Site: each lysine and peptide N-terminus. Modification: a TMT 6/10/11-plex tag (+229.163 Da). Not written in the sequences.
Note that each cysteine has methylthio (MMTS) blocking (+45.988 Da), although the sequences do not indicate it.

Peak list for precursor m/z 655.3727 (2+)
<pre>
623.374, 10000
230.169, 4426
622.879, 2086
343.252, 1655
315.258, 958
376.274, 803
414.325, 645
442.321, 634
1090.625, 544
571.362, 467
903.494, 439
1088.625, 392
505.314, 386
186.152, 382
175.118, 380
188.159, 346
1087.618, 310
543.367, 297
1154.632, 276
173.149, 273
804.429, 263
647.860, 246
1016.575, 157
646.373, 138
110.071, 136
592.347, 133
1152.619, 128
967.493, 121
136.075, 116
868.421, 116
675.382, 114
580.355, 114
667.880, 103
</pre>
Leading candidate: LVEM[Oxidation]SEK, confident, 99%
Mods: oxidation on M4
Chemical formula: C51[13C]8H102N10[15N]2O18S
Explained intensity: 78%
Cleavages seen: 6 of 6
Precursor neutral mass: 1308.731 Da
Assigned peaks: prec-64(2+) = 623.374; tag ion = 230.169; b1 = 343.252; a1 = 315.258; y1 = 376.274; a2 = 414.325; b2 = 442.321; b3 = 571.362; y6-64 = 903.494; y2 = 505.314; a3 = 543.367; y5-64 = 804.429; prec-18(2+) = 646.373; y3 = 592.347; y6 = 967.493; y5 = 868.421; y4-64 = 675.382

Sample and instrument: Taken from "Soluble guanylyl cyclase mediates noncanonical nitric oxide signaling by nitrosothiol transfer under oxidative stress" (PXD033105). The study's record names Mus musculus and Rattus norvegicus. Protease for the digest: trypsin. Instrument: Q Exactive HF.